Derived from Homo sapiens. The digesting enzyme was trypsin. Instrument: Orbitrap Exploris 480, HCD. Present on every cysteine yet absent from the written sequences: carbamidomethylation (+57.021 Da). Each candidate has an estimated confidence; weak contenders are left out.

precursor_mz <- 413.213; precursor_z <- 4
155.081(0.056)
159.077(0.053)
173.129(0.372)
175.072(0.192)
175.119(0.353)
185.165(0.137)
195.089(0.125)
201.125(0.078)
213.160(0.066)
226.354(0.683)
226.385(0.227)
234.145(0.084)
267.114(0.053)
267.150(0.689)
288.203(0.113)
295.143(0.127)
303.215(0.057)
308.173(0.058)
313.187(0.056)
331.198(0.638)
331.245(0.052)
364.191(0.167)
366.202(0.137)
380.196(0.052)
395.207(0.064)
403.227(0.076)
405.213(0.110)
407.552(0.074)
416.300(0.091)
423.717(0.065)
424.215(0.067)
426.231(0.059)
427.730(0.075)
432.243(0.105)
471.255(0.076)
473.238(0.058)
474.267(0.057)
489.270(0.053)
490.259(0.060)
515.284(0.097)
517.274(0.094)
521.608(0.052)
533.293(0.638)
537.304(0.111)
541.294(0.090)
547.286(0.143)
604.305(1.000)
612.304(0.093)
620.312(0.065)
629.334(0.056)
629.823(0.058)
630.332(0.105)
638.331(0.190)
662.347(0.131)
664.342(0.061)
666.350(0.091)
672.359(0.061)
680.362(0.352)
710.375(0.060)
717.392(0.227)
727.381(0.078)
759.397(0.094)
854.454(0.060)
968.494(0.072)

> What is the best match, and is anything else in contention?
SSSLGHLNHLGGSLDR
Conf.: 99%

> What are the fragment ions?
175.072 → b2
175.119 → y1
308.173 → int LGH
395.207 → int SLGH
403.227 → y3
427.730 → y8++
473.238 → y4-NH3
490.259 → y4
521.608 → y15+++
541.294 → y10++
547.286 → y5
604.305 → y6
629.334 → y12-H2O++
629.823 → y12-NH3++
638.331 → y12++
664.342 → b7-H2O
717.392 → y7
854.454 → y8
968.494 → y9

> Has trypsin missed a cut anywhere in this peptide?
There are none.